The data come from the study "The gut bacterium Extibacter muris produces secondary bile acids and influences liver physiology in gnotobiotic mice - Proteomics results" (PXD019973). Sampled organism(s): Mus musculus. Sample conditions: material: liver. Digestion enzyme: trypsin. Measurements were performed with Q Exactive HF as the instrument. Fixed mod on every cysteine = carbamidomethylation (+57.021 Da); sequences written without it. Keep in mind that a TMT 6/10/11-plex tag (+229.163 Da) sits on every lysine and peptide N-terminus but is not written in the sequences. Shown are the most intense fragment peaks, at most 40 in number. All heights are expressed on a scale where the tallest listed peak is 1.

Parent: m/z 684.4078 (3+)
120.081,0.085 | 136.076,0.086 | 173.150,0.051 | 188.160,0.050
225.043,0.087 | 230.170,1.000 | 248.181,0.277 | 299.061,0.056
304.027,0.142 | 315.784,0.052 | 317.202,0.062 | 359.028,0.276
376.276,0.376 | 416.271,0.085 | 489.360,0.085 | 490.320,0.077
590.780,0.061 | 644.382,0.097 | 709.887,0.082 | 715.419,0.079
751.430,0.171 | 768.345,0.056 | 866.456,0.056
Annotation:
120.081  immonium F
230.170  cleaved tag
317.202  b1
376.276  y1
416.271  b2
490.320  y2
644.382  b4
715.419  b5
751.430  y4
866.456  y5
Proposed sequence: SVVEALKDNFNK (99%)
Calculated monoisotopic mass: 2050.2031 Da
Precursor error: -0.8 ppm
Protein match: Ribosome-recycling factor, mitochondrial (Mrrf, Q9D6S7)
Position in protein: 94-105
Order not shown by the fragments: V3-E4, L6-K7, N9-F10